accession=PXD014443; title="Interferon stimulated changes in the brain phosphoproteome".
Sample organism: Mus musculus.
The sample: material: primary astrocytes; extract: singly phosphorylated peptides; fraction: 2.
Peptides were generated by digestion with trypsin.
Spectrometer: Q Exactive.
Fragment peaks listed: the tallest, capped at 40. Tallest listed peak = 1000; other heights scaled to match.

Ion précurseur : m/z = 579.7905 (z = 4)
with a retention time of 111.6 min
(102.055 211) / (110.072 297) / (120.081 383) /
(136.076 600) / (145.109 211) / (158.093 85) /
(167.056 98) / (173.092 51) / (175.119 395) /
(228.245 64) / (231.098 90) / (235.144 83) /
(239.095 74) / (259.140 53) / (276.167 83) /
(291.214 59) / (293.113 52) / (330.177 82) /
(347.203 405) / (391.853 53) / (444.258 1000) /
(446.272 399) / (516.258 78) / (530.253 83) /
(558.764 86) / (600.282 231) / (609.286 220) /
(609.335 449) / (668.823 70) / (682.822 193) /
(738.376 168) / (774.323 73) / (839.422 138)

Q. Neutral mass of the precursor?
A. 2315.133 Da; that is (m/z − 1.00728) times 4.

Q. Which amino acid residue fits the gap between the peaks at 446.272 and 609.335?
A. Here the gap is 163.063, a match for tyrosine (Y) with its residue mass of 163.063.

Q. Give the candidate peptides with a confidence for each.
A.
#1 (+144.10)-IADPEHDHTGFLTEYVATR	high

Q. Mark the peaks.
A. 102.055 = imm E | 110.072 = imm H | 120.081 = imm F | 136.076 = imm Y | 145.109 = tag ion | 158.093 = y1-NH3+ | 173.092 = int. AT | 175.119 = y1+ | 231.098 = int. TE | 259.140 = y2-NH3+ | 276.167 = y2+ | 293.113 = int. EY | 330.177 = y3-NH3+ | 347.203 = y3+ | 444.258 = b3+ | 446.272 = y4+ | 530.253 = b8++ | 600.282 = b10-H2O++ | 609.286 = b10++ | 609.335 = y5+ | 682.822 = b11++ | 738.376 = y6+ | 839.422 = y7+

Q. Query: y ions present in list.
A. y1, y2, y3, y4, y5, y6 and y7.

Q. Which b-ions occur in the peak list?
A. b3, b8, b10 and b11.